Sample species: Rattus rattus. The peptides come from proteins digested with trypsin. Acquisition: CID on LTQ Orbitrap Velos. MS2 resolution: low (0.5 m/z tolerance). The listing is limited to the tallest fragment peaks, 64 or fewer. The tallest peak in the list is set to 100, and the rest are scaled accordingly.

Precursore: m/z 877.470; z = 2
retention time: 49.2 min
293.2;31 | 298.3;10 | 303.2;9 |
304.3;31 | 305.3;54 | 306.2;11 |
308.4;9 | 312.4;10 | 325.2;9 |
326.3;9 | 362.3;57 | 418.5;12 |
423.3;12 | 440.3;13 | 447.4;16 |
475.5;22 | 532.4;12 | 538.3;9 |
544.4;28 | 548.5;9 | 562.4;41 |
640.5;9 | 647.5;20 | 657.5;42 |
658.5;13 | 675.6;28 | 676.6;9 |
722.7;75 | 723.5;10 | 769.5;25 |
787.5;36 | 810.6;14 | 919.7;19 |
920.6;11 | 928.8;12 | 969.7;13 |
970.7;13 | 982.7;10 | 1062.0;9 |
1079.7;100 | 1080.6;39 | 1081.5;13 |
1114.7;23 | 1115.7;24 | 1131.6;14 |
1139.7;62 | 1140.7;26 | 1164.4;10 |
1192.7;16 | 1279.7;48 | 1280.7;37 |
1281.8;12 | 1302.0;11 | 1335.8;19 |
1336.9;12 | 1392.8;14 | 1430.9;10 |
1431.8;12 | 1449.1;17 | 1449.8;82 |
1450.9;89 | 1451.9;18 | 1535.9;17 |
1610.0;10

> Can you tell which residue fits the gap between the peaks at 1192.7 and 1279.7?
Observed difference: 87.0. Matching residue: serine (S). Residue mass: 87.0.

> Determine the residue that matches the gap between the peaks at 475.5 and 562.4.
Gap 86.9: serine (S), residue mass 87.0.

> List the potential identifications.
[+304.2054]-GLSIPRADTLDEY [0.99]

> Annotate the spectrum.
293.2 [y2-H2O]; 362.3 [b1]; 447.4 [a2]; 475.5 [b2]; 544.4 [b3-H2O]; 562.4 [b3]; 640.5 [y5 or y11 2+]; 647.5 [a4]; 657.5 [b4-H2O]; 658.5 [b4-H2O isotope]; 675.6 [b4]; 676.6 [b4 isotope]; 722.7 [b11 2+]; 928.8 [b6]; 982.7 [b7-NH3 or y8]; 1079.7 [y9]; 1080.6 [y9 isotope]; 1114.7 [b8]; 1192.7 [y10]; 1279.7 [y11]; 1280.7 [y11 isotope]; 1392.8 [y12]